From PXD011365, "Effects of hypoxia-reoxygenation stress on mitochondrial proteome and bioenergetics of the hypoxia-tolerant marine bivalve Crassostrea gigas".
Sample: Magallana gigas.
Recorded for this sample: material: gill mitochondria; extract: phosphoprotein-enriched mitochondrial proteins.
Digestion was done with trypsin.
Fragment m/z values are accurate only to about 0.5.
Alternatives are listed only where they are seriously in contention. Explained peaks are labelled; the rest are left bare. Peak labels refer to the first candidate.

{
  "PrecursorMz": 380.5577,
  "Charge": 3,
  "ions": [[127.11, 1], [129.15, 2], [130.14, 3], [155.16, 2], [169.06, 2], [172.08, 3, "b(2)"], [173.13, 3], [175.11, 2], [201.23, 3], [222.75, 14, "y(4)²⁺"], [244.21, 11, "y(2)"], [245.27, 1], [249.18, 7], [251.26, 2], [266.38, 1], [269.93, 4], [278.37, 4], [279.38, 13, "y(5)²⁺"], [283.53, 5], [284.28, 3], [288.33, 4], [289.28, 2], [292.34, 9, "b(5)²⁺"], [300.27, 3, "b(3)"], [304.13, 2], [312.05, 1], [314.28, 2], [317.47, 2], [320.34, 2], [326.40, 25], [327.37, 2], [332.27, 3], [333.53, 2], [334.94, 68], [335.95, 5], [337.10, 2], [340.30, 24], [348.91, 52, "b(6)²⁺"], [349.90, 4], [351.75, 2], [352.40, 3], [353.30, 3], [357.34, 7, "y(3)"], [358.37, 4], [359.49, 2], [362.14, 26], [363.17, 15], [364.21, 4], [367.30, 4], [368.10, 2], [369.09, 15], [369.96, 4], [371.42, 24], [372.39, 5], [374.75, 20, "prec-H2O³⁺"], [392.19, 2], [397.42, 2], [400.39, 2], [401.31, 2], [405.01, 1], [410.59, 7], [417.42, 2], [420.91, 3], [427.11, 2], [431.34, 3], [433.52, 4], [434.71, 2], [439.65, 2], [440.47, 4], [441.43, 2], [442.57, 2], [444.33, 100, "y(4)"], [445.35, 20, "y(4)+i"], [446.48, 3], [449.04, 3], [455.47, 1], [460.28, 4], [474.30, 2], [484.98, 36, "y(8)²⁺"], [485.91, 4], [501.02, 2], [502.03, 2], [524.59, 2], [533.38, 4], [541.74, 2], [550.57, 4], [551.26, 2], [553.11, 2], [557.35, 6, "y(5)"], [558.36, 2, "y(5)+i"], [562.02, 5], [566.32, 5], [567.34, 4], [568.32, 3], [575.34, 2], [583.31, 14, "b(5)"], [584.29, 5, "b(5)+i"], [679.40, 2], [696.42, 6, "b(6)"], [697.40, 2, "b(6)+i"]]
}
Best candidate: GNKPWISLPK
Confidence in the match: 99%
Share of listed intensity explained: 44%; Cleavages seen: 6 of 9; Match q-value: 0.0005; Order not fixed by the main ion series: G1-N2, P4-W5, P9-K10